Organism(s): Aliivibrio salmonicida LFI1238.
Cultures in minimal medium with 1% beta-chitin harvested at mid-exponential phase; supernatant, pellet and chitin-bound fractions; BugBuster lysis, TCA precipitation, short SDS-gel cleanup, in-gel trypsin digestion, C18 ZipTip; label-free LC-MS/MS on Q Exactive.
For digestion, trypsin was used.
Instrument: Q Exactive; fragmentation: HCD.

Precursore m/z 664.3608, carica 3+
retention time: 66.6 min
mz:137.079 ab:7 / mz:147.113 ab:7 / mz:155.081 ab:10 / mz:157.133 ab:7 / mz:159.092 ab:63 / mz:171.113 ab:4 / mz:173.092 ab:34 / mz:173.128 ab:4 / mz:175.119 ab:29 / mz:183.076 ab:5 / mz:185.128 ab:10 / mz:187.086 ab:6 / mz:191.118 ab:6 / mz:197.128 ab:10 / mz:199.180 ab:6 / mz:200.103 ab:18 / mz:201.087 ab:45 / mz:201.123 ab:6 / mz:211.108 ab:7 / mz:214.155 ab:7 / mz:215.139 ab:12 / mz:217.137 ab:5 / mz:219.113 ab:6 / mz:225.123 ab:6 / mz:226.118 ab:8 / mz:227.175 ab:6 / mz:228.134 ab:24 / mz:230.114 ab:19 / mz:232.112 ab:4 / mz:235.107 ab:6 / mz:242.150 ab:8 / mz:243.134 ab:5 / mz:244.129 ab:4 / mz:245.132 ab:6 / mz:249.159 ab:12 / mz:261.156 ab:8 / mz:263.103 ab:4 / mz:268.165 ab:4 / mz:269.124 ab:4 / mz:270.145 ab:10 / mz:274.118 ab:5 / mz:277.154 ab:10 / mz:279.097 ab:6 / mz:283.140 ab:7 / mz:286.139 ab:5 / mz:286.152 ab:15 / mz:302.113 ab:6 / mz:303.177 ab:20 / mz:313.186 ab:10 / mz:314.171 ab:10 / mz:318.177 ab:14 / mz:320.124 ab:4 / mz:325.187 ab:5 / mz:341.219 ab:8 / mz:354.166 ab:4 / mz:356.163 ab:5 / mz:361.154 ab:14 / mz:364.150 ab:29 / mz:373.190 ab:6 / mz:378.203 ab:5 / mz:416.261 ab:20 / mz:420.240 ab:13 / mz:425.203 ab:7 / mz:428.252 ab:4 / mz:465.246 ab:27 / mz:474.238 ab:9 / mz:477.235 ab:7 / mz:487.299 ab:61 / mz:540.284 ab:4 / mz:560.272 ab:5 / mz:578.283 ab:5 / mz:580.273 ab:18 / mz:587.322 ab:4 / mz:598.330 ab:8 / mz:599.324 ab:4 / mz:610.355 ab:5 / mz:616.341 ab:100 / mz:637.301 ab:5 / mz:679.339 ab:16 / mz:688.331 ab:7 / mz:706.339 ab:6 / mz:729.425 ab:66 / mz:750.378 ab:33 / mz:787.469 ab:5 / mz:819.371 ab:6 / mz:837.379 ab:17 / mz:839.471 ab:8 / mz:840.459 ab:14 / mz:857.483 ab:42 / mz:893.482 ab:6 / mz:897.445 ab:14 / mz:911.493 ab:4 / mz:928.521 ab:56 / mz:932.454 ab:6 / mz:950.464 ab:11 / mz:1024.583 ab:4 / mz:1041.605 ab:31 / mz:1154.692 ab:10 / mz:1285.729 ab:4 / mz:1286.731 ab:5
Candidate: AEYLTQMLLAQIEAIQR (near certain)
PTMs: none; Mass error: +2.4 ppm; Bond coverage: 15 of 16; Species: Aliivibrio salmonicida; Observed mass: 1990.061 Da
Explained peaks: y_5 at 616.341; y_6 at 729.425; y_4 at 487.299; y_8 at 928.521; b_2 at 201.087; y_7 at 857.483; a_2 at 173.092; y_9 at 1041.605; b_3 at 364.150; y_1 at 175.119; y_3 at 416.261; y_2 at 303.177; internal-TQ at 230.114; internal-AQ at 200.103; b_7 at 837.379; y_2-NH3 at 286.152; internal-TQM at 361.154; y_7-NH3 at 840.459; y_7-H2O++ at 420.240; internal-YL-CO at 249.159; internal-LT at 215.139; b_8 at 950.464; internal-LA at 185.128; internal-IEA at 314.171; y_10 at 1154.692; internal-YL at 277.154; internal-LT-H2O at 197.128; internal-LAQ at 313.186; internal-LTQM at 474.238; y_5-H2O at 598.330; internal-QI at 242.150; y_7-H2O at 839.471; b_4 at 477.235; internal-QI-CO at 214.155; b_6-H2O at 688.331; internal-LA-CO at 157.133; internal-QML at 373.190; internal-LL-CO at 199.180; b_6 at 706.339; internal-ML at 245.132; internal-IE-H2O at 225.123; b_7-H2O at 819.371; b_8-H2O at 932.454; internal-LL at 227.175; b_2-H2O at 183.076; y_11 iso1 at 1286.731; internal-IE at 243.134; internal-ML-CO at 217.137; b_5 at 578.283; b_5-H2O at 560.272; internal-YLT at 378.203; y_9-NH3 at 1024.583; y_11 at 1285.729; y_8-NH3 at 911.493
Looks chimeric with: VQLSSIYDWFAVDFGNK/3 at m/z 663.67, with y_1 at 147.113; b_2 at 228.134; y_2 at 261.156; y_3 at 318.177; b_3 at 341.219; b_4 at 428.252; y_4 at 465.246; y_5 at 580.273; y_6 at 679.339; y_7 at 750.378; y_8 at 897.445